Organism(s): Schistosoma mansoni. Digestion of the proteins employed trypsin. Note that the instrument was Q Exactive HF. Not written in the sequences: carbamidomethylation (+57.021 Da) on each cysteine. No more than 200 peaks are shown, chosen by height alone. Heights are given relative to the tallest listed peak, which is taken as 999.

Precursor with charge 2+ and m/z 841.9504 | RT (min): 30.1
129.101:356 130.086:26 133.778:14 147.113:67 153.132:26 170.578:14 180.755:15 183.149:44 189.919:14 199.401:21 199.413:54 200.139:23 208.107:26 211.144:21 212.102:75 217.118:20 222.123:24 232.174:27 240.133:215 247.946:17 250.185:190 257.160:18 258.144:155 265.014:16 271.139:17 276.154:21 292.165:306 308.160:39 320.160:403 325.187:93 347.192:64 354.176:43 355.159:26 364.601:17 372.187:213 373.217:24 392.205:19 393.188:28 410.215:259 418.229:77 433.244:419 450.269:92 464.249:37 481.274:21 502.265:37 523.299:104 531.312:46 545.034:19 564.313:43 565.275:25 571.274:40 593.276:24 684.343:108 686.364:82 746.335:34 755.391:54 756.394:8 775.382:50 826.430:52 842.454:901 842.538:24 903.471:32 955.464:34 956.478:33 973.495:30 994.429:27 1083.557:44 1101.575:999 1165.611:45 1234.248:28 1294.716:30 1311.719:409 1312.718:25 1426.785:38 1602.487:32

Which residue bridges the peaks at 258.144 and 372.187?
The spacing of 114.043 matches asparagine (N), whose residue mass is 114.043.

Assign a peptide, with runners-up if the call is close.
EKNPLPTKEDIAAEK - 0.99

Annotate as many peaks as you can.
129.10	y1-H2O+
130.09	y1-NH3+
147.11	y1+
183.15	PL-CO internal
211.14	PL internal
212.10	NP internal
240.13	b2-H2O+
258.14	b2+
276.15	y2+
325.19	NPL internal
347.19	y3+
354.18	b3-H2O+
355.16	b3-NH3+
372.19	b3+
418.23	y4+
531.31	y5+
564.31	b5-H2O+
571.27	PTKED internal
775.38	y7+
903.47	y8+
1083.56	y10-H2O+
1101.58	y10+
1311.72	y12+
1312.72	y12+ M+1

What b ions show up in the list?
b2 and b3.

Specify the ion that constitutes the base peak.
m/z 1101.575 is y10+: the last 10 residues (PTKEDIAAEK), charge 1+.

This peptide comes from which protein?
Thymosin beta (G4VAQ2), residues 62 to 76.

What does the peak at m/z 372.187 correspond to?
m/z 372.187: b3+, the first 3 residues (EKN), charge 1+.